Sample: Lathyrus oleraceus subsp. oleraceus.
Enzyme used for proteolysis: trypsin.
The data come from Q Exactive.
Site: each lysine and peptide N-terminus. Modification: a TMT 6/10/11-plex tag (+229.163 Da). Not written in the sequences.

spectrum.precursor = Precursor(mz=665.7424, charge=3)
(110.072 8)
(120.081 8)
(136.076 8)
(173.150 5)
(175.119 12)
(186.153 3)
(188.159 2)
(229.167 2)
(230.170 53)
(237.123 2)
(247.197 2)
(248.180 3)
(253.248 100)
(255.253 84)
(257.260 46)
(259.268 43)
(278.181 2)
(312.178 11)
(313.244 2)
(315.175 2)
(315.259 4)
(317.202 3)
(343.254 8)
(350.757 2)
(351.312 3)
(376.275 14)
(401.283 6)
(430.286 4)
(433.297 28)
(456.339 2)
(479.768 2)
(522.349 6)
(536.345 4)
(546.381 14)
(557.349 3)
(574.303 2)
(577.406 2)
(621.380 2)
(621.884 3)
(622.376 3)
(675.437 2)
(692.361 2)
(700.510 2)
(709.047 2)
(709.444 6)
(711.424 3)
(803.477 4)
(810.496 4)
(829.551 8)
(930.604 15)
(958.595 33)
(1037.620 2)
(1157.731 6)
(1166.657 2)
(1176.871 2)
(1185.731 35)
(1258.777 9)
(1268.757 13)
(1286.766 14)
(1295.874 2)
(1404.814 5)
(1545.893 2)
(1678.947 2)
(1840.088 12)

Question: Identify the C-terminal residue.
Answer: K = lysine.

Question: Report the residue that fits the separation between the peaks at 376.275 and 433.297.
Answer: Gap: 57.022 | Match: glycine (G) | Residue mass: 57.021

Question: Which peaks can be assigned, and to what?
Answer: imm Y (136.076), cleaved tag (230.170), a1 (315.259), b1 (343.254), b2(2+) (350.757), y1 (376.275), y2 (433.297), b5(2+) (536.345), y3 (546.381), b2 (700.510), y4 (709.444), y5 (810.496), b3 (829.551), a4 (930.604), b4 (958.595), y7 (1037.620), a6 (1157.731), y8 (1166.657), b6 (1185.731), a7 (1258.777), b7-18 (1268.757), b7 (1286.766), b9-17 (1545.893)

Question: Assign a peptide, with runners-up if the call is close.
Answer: LKEELNTYIGK
Confidence in the match: 99%
Other candidates: nothing close

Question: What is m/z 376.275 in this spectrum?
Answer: m/z 376.275 = y1; the last residue (K), charge 1+.